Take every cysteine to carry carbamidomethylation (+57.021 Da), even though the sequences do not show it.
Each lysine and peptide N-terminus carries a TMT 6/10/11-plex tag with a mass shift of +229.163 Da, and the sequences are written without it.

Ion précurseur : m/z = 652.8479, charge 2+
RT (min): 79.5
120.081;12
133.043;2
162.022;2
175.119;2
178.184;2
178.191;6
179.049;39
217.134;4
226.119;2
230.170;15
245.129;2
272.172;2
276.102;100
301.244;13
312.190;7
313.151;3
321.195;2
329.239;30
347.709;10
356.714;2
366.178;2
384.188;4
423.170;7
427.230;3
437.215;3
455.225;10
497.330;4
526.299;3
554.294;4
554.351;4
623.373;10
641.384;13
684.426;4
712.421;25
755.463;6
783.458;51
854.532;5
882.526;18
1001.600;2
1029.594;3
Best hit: VPAGSAAVFPC (prob. 99%)
Mods: only the fixed ones | Elemental formula: C56[13C]4H94N13[15N]O16S | Mass error: +1.1 ppm | Matched intensity: 89% | Cleavages seen: 9 of 10 | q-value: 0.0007 | Taxon: Homo sapiens | Observed mass: 1303.681 Da
Labelled peaks:
276.102: y2
783.458: b7
179.049: y1
329.239: b1
712.421: b6
882.526: b8
230.170: tag ion
301.244: a1
641.384: b5
120.081: imm(F)
623.373: b5-H2O
455.225: internal-PAGSAA
423.170: y3
755.463: a7
854.532: a8
384.188: internal-PAGSA
684.426: a6
497.330: b3
217.134: internal-FP-CO
554.351: b4
313.151: internal-PAGS
1029.594: b9
245.129: internal-FP
226.119: internal-PAG
1001.600: a9
133.043: imm(C(cam))

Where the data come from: The specimen is from Homo sapiens. Digestion protease: trypsin. Instrument: Q Exactive; fragmentation: HCD.